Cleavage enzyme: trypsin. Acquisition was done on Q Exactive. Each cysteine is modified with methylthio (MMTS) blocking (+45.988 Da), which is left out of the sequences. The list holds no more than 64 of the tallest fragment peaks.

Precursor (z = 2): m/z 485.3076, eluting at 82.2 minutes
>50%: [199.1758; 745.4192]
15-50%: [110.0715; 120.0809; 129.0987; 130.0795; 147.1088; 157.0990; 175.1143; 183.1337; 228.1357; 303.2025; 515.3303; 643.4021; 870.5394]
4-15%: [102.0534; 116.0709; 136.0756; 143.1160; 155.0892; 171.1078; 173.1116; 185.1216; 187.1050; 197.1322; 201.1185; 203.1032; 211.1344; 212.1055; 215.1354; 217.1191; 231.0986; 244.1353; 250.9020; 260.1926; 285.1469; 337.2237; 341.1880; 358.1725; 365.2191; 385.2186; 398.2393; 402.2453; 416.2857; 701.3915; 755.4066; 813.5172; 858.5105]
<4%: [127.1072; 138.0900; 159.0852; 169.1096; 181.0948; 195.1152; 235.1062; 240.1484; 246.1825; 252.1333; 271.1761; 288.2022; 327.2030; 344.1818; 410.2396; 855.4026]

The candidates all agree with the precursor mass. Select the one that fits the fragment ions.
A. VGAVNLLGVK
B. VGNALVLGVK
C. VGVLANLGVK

A
Matched b and y ion counts: 8 for A, 6 for B and 6 for C.

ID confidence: 99%
Annotation:
157.0990 → b2
228.1357 → b3
246.1825 → y2
303.2025 → y3
327.2030 → b4
416.2857 → y4
813.5172 → y8
870.5394 → y9